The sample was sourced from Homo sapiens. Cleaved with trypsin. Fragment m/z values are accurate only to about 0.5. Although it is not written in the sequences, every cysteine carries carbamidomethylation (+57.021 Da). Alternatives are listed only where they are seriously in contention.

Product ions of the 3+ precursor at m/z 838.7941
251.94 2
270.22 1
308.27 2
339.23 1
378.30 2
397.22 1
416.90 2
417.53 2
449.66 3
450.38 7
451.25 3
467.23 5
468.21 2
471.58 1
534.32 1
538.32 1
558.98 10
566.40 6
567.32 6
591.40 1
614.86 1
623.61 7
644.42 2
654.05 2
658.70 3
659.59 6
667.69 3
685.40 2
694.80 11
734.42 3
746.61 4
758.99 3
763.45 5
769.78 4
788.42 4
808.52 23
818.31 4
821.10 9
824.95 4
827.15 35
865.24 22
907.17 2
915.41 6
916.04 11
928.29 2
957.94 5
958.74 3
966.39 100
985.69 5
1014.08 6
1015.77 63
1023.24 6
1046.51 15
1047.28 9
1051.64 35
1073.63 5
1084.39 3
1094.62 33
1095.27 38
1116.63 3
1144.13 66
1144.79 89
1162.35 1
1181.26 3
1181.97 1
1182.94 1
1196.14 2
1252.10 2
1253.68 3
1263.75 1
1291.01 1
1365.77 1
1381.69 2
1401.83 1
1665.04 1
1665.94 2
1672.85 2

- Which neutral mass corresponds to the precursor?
  2513.360 Da, calculated as (m/z − 1.00728) × 3.

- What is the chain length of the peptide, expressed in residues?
  23 residues long.

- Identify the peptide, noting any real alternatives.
  QVVSAVTTLVEAAERQPLQATFR
Posterior probability: 0.99

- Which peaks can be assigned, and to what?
  467.23 is b5-H2O+, 558.98 is y9++, 566.40 is b6-H2O+, 567.32 is b6-NH3+, 623.61 is y10++, 644.42 is y17+++, 694.80 is y12++, 758.99 is y13++, 808.52 is y14++, 865.24 is y15++, 915.41 is y16++, 966.39 is y17++, 1015.77 is y18++, 1046.51 is b20++, 1094.62 is y20++, 1116.63 is y9+, 1144.13 is y21++, 1381.69 is b14-NH3+